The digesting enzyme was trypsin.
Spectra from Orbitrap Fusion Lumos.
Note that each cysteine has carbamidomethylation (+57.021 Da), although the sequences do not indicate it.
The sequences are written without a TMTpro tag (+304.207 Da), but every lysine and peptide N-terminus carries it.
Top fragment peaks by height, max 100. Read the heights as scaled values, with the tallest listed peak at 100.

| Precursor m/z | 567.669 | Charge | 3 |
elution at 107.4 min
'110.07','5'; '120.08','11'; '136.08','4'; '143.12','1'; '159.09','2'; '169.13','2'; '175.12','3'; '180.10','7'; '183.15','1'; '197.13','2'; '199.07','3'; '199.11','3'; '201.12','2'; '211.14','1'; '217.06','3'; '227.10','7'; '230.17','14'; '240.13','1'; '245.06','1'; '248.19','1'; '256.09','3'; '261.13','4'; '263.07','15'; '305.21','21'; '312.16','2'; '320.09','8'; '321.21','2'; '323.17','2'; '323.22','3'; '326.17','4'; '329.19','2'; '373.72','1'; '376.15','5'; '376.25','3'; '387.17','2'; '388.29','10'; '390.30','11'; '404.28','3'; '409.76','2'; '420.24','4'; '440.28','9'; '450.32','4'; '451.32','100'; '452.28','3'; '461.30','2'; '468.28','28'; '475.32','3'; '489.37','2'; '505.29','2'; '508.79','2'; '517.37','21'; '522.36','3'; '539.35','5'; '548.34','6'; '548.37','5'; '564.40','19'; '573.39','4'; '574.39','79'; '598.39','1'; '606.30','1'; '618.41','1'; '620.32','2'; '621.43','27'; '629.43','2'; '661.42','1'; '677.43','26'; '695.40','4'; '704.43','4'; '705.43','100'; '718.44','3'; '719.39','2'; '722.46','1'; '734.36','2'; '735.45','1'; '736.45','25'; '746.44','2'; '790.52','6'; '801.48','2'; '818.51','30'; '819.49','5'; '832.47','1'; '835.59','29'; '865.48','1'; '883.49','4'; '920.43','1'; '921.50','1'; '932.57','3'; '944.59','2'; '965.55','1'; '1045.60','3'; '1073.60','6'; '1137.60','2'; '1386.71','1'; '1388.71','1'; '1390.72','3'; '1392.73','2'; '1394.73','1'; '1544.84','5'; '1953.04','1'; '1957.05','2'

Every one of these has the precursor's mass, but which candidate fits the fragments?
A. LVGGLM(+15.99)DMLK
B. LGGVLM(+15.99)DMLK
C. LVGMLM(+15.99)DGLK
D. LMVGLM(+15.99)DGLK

Option C. Ion matches (b and y): 5 for A, 4 for B, 11 for C and 9 for D.

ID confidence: 0.99
Annotation:
y1+: 451.32
b4+: 705.43
b3+: 574.39
b5+: 818.51
y3+: 621.43
a4+: 677.43
y4+: 736.45
intact tag: 305.21
b2+: 517.37
y2+: 564.40
internal M(+15.99)D: 263.07
a1+: 390.30
internal M(+15.99)DG: 320.09
a5+: 790.52
b8-CH4SO+: 1073.60
internal LM(+15.99)D: 376.15
y5-CH4SO+: 819.49
y5+: 883.49
internal LM(+15.99): 261.13
y6-CH4SO+: 932.57
y4-H2O+: 718.44
a2+: 489.37
b8+: 1137.60
b6+: 965.55
y5-H2O+: 865.48